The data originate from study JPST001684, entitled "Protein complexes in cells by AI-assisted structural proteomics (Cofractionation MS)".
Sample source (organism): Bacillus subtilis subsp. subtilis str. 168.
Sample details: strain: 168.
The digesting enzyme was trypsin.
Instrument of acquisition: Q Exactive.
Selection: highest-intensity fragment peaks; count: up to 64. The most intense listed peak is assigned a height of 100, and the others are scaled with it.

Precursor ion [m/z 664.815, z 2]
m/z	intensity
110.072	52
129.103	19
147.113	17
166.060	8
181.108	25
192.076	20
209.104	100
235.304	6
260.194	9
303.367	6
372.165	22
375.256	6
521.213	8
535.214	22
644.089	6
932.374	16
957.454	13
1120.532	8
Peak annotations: H immonium (110.07), y(1)-18 (129.10), y(1) (147.11), a(2) (181.11), b(2) (209.10), y(2) (260.19), b(3) (372.17), b(8)^2+ (535.21), b(7) (932.37), y(7) (957.45), y(8) (1120.53)
Possible peptides: {"AHYHMYEHLK": 0.99}
Mods: none
Elemental formula: C61H85N17O15S
Calculated mass: 1327.6132 Da
Bond coverage: 5 of 9
From protein: Uncharacterized HTH-type transcriptional regulator YcbG (ycbG, P42239)
Residues: 211-220
Observed mass: 1327.615 Da